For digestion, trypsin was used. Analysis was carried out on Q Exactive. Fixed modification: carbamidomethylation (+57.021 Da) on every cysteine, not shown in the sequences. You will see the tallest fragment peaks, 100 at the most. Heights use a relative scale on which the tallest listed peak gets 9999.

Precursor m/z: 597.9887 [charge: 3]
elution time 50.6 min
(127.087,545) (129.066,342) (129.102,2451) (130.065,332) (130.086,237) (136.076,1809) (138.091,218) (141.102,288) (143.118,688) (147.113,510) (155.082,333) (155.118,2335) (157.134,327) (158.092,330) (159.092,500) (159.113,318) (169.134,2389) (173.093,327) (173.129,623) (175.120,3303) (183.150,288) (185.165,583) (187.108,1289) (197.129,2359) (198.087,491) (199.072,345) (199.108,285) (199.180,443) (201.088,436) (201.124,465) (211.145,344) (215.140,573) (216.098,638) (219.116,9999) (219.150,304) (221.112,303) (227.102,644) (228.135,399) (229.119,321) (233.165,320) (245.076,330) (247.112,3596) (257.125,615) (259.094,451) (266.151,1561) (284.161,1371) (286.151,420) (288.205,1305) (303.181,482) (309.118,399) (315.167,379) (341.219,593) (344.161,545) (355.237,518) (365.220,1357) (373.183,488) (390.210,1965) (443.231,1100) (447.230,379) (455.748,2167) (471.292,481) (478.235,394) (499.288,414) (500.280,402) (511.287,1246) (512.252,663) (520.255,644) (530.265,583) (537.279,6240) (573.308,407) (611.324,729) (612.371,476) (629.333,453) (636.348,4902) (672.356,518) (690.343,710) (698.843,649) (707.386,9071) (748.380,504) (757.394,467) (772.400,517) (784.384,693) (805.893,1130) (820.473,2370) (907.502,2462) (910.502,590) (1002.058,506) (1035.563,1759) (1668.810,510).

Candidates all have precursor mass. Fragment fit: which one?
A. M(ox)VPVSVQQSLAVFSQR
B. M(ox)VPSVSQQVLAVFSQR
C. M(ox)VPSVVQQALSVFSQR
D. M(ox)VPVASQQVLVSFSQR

A fits best.

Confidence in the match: 0.99
Ion assignments: {"219.116": "a2", "707.386": "y6", "537.279": "y4", "636.348": "y5", "247.112": "b2", "175.120": "y1", "907.502": "y8", "169.134": "internal VP-28", "820.473": "y7", "197.129": "internal VP", "390.210": "y3", "1035.563": "y9", "266.151": "internal PVS-18", "284.161": "internal PVS", "187.108": "internal VS", "511.287": "internal PVSVQ", "443.231": "b4", "611.324": "b6-18", "512.252": "b5-18", "520.255": "y4-17", "216.098": "internal QS", "173.129": "internal SL-28", "257.125": "internal QQ", "530.265": "b5", "344.161": "b3", "198.087": "internal QS-18", "373.183": "y3-17", "303.181": "y2", "757.394": "b7", "201.124": "internal SL", "629.333": "b6", "286.151": "y2-17", "573.308": "y10-18^2", "228.135": "internal VQ", "315.167": "internal SVQ", "158.092": "y1-17", "159.113": "internal VS-28"}